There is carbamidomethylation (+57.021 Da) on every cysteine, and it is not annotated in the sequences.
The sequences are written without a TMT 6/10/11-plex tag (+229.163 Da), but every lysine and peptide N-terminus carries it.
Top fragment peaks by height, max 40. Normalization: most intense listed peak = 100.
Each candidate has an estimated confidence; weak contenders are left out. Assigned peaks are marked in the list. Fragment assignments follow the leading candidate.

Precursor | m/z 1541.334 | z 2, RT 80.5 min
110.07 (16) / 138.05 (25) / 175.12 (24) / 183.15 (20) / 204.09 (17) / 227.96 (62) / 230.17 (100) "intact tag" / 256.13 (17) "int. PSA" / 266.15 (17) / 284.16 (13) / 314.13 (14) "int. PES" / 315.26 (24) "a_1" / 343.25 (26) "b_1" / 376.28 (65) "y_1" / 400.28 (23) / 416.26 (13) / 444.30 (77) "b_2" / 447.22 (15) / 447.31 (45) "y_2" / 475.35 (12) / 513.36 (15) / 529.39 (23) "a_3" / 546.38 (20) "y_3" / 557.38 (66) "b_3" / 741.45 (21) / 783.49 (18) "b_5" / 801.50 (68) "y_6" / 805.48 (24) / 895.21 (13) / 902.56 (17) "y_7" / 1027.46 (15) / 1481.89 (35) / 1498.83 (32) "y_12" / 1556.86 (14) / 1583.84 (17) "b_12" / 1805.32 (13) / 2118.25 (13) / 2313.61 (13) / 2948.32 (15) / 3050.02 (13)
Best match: ITIPESIDNEELPLEEQTPSAVAK
Estimated confidence: probable
Mods: only the fixed ones
Formula: C130[13C]8H227N29[15N]2O47
Monoisotopic mass: 3080.6535 Da
Matched intensity: 58%
Cleavages seen: 10 of 23
Precursor neutral mass: 3080.653 Da
Residues whose order the peaks leave open: P4-E5, S6-L12, P13-Q17, P19-A21

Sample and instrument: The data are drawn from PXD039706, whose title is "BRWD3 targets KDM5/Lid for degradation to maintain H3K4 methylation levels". Sampled organism(s): Drosophila melanogaster. Recorded for this sample: material: embryos; time: 18-24 h after egg laying; extract: anti-HA immunoprecipitation; mixed conditions: BRWD3-HA IP and Oregon-R control IP, 3 replicates each. Enzyme: trypsin. Peptides were fragmented with HCD and the spectra were recorded on Orbitrap Fusion.